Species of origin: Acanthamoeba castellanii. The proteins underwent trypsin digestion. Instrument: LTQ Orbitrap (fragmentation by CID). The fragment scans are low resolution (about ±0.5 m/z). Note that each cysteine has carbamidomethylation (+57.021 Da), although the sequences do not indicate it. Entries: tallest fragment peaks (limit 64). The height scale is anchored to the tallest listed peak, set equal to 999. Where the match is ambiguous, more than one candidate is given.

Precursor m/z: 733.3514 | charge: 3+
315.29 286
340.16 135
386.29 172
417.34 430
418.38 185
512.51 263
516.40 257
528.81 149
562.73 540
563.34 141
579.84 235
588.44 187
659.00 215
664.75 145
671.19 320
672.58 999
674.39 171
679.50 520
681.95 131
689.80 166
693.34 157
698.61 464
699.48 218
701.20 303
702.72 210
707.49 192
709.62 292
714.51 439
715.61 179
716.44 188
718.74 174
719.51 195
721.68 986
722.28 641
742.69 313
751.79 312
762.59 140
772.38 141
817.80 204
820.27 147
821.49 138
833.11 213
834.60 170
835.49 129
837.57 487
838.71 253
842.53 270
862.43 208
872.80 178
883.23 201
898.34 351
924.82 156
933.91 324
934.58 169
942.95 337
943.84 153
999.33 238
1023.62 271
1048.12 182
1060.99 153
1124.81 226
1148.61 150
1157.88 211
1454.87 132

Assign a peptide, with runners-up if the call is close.
SNIAANTESSVTWTGYVQNR
Conf.: 0.99

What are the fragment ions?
[(672.58, "b13-H2O++ or b7"), (679.50, "y5"), (837.57, "y7"), (417.34, "y3"), (315.29, "b3"), (1023.62, "y8"), (512.51, "y8++"), (516.40, "y4"), (838.71, "y7 isotope"), (999.33, "y18++"), (1124.81, "y9"), (833.11, "b16-H2O++"), (719.51, "y6-NH3"), (588.44, "b12++"), (386.29, "b4")]

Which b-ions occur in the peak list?
b3, b4 and b12.

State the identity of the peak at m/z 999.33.
The ion at m/z 999.33 is y18++, corresponding to the last 18 residues (IAANTESSVTWTGYVQNR), charge 2+.

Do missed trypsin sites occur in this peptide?
Zero.

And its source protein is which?
Uncharacterized protein (ACA1_059600, L8GXF4), residues 58 to 77; number of other genes with the same peptide: 1.